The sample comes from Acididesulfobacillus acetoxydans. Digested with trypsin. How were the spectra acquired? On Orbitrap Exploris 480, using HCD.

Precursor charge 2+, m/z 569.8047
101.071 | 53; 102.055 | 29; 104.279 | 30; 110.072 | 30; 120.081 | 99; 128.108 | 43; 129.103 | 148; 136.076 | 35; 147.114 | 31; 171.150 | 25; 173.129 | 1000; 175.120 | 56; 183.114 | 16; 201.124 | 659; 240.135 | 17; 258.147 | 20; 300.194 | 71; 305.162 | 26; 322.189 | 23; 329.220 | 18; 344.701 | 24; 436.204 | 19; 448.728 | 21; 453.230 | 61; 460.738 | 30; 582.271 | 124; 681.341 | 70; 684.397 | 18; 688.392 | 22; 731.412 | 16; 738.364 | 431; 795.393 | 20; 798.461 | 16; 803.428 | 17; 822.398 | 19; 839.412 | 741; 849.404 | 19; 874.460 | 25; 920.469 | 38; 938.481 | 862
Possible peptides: {"TVVTGVEMFR": "99%"}
Precursor error: +8.4 ppm | Share of listed intensity explained: 87% | Source protein: Elongation factor Tu (tuf, A0A8S0W6T7) | Precursor neutral mass: 1137.595 Da | Residues whose order the peaks leave open: T1-V2
Fragment ions:
- Imm-E, 102.055
- Imm-F, 120.081
- a2, 173.129
- y1, 175.120
- b2-H2O, 183.114
- b2, 201.124
- internal-VTG-H2O, 240.135
- internal-VTG, 258.147
- b3, 300.194
- y2-NH3, 305.162
- y2, 322.189
- y3-NH3, 436.204
- y3, 453.230
- y8-H2O++, 460.738
- y4, 582.271
- y5, 681.341
- y6, 738.364
- y7, 839.412
- y8-H2O, 920.469
- y8, 938.481